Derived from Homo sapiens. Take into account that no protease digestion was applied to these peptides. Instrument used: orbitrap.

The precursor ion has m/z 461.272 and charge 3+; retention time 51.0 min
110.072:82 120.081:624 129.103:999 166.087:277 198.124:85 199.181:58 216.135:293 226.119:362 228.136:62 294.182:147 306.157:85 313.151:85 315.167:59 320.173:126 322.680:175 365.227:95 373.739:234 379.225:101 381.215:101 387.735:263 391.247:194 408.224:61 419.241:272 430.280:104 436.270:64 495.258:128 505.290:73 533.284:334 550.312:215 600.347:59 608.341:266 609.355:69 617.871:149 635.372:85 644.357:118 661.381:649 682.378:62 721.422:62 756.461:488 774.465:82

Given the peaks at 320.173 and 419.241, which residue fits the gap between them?
The gap equals 99.068 and corresponds to valine (V), which has a residue mass of 99.068.

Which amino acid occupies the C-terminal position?
Phenylalanine, symbol F.

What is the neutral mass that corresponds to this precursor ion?
1380.794 Da. Working: subtract the proton mass 1.00728 from the m/z, then multiply by 3.

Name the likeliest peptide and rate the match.
1. RYVNKILNSKF (0.99)

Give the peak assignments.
[(120.081, "immonium F"), (166.087, "y1"), (198.124, "internal SK-18"), (216.135, "internal SK"), (228.136, "internal LN"), (294.182, "y2"), (315.167, "internal LNS"), (320.173, "b2"), (322.680, "b5-17^2"), (379.225, "b6-17^2"), (381.215, "y3"), (387.735, "b6^2"), (391.247, "a3"), (419.241, "b3"), (495.258, "y4"), (505.290, "a4"), (533.284, "b4"), (600.347, "b10-17^2"), (608.341, "y5"), (644.357, "b5-17"), (661.381, "b5"), (721.422, "y6"), (774.465, "b6")]

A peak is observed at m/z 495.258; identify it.
Peak m/z 495.258 -> y4: the last 4 residues (NSKF), charge 1+.

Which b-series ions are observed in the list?
b2, b3, b4, b5 and b6.